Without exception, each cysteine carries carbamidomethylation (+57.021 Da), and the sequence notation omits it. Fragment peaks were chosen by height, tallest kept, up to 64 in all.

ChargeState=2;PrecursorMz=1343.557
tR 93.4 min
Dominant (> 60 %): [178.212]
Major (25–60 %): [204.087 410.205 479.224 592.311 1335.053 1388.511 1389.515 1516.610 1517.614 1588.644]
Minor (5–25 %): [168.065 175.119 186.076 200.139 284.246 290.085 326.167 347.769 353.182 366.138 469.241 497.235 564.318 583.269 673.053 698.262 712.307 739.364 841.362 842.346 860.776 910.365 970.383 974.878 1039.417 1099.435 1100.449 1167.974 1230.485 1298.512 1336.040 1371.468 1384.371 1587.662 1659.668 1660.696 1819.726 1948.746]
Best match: (-17.03)-QLGAGSIEECAAKCEEEEEFTCR, probability 99%
Modifications: cyclisation to pyroglutamate on the N-terminus
Chemical formula: C108H168N30O44S3
Calculated monoisotopic mass: 2685.0993 Da
Bonds covered: 12 of 22
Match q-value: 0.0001
Source protein: Plasminogen (PLG, P12545)
Position in protein: 40-62
Fragment annotation: 175.119 (y(1)), 583.269 (y(4)), 712.307 (y(5)), 841.362 (y(6)), 970.383 (y(7)), 1099.435 (y(8)), 1388.511 (y(10)), 1516.610 (y(11)), 353.182 (b(4)), 410.205 (b(5)), 497.235 (b(6)), 739.364 (b(8)), 1587.662 (b(15)), 1371.468 (y(10)-NH3), 479.224 (b(6)-H2O), 592.311 (b(7)-H2O), 1167.974 (b(21)-NH3(2+)), 469.241 (a(6)), 1335.053 (precursor-NH3(2+)), 200.139 (internal AK), 1389.515 (y(10)+i), 1517.614 (y(11)+i)

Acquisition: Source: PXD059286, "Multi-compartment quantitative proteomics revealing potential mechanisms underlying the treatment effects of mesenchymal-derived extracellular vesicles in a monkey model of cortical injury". Sample organism: Macaca mulatta. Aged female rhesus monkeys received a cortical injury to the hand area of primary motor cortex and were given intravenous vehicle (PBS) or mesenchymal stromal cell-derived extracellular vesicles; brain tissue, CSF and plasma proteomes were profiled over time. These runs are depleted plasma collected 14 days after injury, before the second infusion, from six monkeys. Digestion protease: trypsin. Tandem mass spectra were obtained on Orbitrap Fusion Lumos by means of HCD fragmentation.